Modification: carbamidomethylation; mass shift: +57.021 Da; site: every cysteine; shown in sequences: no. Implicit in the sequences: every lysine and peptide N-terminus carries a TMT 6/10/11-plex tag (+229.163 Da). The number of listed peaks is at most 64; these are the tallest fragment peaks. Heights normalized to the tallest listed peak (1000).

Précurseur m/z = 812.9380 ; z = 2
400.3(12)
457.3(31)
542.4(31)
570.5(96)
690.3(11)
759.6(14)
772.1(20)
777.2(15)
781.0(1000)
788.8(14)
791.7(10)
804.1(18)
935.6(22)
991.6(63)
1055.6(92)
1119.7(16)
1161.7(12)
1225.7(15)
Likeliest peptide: GIGLPGPNPSPM(ox)SR
Posterior probability: 0.90
Mods: oxidation on M12 | Monoisotopic mass: 1623.8606 Da | Precursor mass error: +0.5 ppm | Share of listed intensity explained: 21% | Cleavages seen: 5 of 13 | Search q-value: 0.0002 | Protein: Decreased expression in renal and prostate cancer protein (DERPC, P0CG12) | Protein's organism: Homo sapiens | Order taken from the database: G1-I2, P5-N8, P9-S10, P11-R14
Peak annotations:
ion	m/z
b2	400.3
b3	457.3
a4	542.4
b4	570.5
y6	690.3
b8	935.6
y10	1055.6
b10	1119.7

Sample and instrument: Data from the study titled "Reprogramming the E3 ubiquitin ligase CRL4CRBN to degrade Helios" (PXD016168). Source species: Homo sapiens. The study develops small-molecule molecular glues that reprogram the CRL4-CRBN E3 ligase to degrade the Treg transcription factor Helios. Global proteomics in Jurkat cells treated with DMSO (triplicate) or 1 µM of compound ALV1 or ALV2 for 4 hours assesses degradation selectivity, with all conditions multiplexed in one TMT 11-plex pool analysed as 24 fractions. Urea lysis, reduction/alkylation, methanol/chloroform precipitation, LysC/trypsin digestion, TMT 11-plex labelling, high-pH reversed-phase fractionation into 24 pooled fractions; nanoLC 190 min gradient on Orbitrap Fusion Lumos. Sample details: run type: fraction series; strain: Jurkat; material: cells; health: T-cell acute lymphoblastic leukemia cell line; time: 4 hours; tmt channels: vehicle (DMSO) x3, ALV1 1 µM, ALV2 1 µM; fraction: 22. The peptides come from proteins digested with trypsin. MS instrument: Orbitrap Fusion Lumos | fragmentation: CID. Fragment m/z values are accurate only to about 0.5.